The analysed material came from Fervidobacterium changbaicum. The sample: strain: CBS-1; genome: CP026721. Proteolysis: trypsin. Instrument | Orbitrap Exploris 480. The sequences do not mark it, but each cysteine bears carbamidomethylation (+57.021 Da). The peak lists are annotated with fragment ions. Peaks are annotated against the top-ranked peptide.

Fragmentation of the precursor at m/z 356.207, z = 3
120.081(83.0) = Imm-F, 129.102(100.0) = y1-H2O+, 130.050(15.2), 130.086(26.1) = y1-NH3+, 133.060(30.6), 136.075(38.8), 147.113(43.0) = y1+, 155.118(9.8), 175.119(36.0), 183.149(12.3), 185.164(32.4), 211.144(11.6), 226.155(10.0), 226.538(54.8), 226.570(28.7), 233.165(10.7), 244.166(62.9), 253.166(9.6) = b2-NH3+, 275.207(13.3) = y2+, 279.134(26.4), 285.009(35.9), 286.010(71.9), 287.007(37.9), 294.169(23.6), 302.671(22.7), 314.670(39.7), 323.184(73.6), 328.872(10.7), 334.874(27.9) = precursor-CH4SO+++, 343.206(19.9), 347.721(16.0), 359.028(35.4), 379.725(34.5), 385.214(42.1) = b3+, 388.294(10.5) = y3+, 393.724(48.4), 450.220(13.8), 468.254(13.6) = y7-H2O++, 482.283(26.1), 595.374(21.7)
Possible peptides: {"IRDM(ox)FLKK": "near certain, 99%"}
Theoretical neutral mass: 1065.6005 Da; Bond coverage: 4 of 7; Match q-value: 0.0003; Source protein: Pyruvate synthase (CBS1_03525, A0ABX5QQZ5); Protein's organism: Fervidobacterium changbaicum; Stretches of unproven order: I1-D3, M4-F5